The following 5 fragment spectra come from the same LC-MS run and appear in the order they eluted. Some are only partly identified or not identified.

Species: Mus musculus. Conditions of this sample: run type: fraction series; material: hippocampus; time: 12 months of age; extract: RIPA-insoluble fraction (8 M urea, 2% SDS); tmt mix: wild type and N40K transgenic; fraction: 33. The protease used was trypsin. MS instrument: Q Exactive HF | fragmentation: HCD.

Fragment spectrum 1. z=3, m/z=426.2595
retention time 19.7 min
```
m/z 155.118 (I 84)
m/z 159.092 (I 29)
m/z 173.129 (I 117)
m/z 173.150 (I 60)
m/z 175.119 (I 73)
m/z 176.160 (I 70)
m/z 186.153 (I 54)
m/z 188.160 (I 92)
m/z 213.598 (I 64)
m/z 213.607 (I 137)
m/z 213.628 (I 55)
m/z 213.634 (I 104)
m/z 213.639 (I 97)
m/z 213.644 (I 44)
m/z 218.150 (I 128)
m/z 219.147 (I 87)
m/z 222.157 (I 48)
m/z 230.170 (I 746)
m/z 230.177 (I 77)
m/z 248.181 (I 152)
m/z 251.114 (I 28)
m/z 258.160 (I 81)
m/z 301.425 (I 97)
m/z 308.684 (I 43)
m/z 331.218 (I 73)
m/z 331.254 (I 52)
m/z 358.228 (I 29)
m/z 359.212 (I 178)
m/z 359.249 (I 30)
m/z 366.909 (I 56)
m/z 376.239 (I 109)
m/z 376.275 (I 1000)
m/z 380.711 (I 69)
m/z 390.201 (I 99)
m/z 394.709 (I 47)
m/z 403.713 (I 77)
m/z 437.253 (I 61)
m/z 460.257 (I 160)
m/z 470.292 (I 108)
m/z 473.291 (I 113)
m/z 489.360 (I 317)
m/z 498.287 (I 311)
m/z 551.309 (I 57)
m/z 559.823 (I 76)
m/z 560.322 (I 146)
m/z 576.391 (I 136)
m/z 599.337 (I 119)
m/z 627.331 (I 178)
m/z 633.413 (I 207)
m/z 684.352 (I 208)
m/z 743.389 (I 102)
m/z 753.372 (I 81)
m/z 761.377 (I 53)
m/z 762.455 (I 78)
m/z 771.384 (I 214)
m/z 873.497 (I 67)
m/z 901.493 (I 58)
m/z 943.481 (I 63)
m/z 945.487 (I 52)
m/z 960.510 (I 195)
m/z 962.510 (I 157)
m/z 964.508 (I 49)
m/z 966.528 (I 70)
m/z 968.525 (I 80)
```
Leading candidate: (tmt)-EREGSLK(tmt)
How sure: 0.95
Chemical formula: C49[13C]8H99N13[15N]2O17
Observed mass: 1275.757 Da
Fragment matches:
230.170: whole tag
258.160: b2^2
331.218: a1
359.212: b1
359.249: y1-NH3
376.275: y1
394.709: b5^2
489.360: y2
498.287: b2-NH3
576.391: y3
627.331: b3-NH3
633.413: y4
684.352: b4-NH3
762.455: y5
771.384: b5-NH3
873.497: a6
901.493: b6

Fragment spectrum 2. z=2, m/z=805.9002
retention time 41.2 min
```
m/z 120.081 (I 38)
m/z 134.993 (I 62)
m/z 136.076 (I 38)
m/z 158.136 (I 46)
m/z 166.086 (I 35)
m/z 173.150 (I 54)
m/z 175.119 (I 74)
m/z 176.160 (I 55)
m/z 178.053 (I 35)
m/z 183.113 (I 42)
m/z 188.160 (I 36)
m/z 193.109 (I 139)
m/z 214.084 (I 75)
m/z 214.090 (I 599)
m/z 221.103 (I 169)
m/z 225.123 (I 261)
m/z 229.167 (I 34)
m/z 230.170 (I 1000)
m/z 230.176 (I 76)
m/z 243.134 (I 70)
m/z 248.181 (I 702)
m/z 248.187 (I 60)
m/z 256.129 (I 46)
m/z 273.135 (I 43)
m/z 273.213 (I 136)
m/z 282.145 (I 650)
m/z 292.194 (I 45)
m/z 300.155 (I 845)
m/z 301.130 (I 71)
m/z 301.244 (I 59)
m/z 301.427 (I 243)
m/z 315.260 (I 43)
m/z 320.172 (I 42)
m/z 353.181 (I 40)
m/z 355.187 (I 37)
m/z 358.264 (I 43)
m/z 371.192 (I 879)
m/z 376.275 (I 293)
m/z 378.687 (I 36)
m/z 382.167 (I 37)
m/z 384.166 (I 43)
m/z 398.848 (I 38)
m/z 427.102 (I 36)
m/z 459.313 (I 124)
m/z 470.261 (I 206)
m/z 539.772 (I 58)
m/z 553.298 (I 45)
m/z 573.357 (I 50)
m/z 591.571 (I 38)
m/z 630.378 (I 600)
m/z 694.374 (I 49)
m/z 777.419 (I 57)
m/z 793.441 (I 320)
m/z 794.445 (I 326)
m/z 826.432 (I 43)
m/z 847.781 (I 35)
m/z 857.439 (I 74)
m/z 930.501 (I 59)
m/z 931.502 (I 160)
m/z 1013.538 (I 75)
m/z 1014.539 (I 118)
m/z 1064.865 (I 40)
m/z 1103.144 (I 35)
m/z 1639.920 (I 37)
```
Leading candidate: no peptide assigned
Observed mass: 1609.786 Da

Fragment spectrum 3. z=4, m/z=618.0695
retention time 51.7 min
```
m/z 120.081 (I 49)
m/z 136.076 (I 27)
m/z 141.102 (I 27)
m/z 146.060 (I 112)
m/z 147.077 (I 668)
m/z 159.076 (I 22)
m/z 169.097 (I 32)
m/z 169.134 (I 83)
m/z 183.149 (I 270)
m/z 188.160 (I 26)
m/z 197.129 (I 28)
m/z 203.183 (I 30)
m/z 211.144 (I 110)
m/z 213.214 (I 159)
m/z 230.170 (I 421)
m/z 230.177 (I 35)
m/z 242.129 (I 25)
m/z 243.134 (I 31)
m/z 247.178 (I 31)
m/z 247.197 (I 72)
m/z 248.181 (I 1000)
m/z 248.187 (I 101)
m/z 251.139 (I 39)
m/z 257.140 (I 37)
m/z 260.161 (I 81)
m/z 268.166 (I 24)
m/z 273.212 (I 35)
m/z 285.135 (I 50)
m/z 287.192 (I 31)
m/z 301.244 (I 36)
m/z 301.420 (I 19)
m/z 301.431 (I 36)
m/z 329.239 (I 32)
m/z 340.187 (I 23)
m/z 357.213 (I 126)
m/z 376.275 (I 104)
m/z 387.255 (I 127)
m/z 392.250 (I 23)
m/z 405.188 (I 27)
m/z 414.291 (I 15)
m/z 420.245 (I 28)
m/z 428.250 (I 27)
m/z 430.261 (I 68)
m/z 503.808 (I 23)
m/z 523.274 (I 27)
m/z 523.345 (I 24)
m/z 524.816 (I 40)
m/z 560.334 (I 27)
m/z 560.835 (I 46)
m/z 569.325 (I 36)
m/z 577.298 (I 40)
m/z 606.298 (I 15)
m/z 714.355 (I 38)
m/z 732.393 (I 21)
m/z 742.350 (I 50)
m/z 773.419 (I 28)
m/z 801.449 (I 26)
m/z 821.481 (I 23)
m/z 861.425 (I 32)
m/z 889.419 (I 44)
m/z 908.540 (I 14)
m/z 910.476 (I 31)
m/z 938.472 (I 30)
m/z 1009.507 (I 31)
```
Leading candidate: no reliable match
Observed mass: 2468.249 Da

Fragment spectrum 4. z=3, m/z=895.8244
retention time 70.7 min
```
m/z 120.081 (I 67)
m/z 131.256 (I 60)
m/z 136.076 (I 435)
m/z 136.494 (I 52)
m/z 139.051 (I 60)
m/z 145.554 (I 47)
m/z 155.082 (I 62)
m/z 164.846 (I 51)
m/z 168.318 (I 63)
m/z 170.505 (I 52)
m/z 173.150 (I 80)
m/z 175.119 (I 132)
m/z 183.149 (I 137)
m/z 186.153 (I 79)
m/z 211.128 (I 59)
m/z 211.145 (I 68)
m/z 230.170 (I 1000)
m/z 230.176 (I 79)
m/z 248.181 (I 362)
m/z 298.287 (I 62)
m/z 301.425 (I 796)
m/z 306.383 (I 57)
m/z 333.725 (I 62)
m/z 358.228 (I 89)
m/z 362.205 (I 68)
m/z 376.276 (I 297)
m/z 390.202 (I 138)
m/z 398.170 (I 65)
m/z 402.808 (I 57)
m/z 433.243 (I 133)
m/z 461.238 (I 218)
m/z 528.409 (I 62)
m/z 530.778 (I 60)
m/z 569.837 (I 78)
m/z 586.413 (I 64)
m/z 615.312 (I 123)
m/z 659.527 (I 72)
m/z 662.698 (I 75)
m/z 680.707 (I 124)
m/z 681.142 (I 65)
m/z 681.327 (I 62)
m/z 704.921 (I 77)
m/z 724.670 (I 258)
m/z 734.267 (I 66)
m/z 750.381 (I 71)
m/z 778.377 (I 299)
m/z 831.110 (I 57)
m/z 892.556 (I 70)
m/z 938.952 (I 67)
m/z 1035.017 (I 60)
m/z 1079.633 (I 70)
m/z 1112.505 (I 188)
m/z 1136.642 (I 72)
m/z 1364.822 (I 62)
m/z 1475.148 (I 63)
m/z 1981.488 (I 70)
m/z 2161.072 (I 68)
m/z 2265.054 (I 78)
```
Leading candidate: unassigned
Observed mass: 2684.451 Da

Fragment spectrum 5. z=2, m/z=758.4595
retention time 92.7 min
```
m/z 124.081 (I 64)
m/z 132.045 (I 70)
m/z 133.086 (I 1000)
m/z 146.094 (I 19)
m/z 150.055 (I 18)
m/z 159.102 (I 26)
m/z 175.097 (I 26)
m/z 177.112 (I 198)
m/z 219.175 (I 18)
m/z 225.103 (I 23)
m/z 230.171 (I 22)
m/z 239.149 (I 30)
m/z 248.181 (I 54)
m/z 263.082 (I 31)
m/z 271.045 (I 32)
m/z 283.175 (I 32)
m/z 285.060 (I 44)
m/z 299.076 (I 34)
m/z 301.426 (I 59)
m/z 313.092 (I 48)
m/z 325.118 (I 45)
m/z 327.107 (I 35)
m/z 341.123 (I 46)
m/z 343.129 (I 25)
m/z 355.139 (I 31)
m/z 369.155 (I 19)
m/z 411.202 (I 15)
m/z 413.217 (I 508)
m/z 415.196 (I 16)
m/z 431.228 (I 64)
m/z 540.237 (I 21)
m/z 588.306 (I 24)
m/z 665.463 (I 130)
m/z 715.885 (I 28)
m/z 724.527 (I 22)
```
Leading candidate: none found
Observed mass: 1514.904 Da